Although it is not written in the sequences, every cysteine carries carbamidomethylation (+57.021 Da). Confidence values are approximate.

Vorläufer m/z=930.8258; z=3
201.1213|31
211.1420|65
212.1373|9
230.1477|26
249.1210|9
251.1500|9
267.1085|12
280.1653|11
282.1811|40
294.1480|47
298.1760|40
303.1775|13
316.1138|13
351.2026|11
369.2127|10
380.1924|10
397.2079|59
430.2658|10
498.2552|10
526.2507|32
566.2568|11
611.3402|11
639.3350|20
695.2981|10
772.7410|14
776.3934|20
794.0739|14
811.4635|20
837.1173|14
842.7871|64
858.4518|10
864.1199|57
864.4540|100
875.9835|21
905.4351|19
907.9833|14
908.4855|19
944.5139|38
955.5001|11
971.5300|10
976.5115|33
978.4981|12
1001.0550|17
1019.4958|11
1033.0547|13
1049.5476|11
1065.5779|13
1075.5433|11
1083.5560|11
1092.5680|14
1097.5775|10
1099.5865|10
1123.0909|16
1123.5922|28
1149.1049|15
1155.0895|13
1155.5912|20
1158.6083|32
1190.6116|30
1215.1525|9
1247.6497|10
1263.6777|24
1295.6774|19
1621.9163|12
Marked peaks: y22+++ 13C (864.4540); int. PIAD (397.2079); y22+++ (864.1199); y2 (294.1480); b3 (298.1760); int. PIA (282.1811); b9 (976.5115); y20-CH4SO++ (1158.6083); int. PIADE (526.2507); b2 (201.1213); y20++ (1190.6116); y19-CH4SO++ 13C (1123.5922); y2-CH4SO (230.1477); y22-CH4SO++ (1263.6777); y15-CH4SO++ (875.9835); y19++ 13C (1155.5912); int. PIADEL (639.3350); y22++ (1295.6774); y15++ 13C (908.4855); y17-CH4SO++ (1001.0550); y19-CH4SO++ (1123.0909); b20++ (1149.1049); y15++ (907.9833); y17++ (1033.0547); int. ADE (316.1138); y18-CH4SO++ (1065.5779); y19++ (1155.0895); y14-CH4SO (1621.9163); y8-CH4SO (955.5001); y8 (1019.4958); b3-H2O (280.1653); int. ELH (380.1924); y4-CH4SO (430.2658); y18++ (1097.5775); y7-CH4SO (858.4518)
ID: SLPIADELHEGLLQVRPQWNSLM(ox)K - 0.90
Modifications: oxidation on M23
Matched intensity: 64%
Backbone bonds with an ion: 10 of 23
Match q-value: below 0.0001
From protein: Protein phosphatase CheZ (cheZ, B6EJB8)

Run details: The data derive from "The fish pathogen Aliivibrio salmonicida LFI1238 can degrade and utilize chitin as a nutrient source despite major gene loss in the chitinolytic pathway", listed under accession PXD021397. Organism(s): Aliivibrio salmonicida LFI1238. Experimental condition: strain: LFI1238; medium: minimal medium with 1% beta-chitin as sole carbon source; time: mid-exponential phase. Digestion enzyme: trypsin. Fragmentation by HCD; spectra measured on Q Exactive.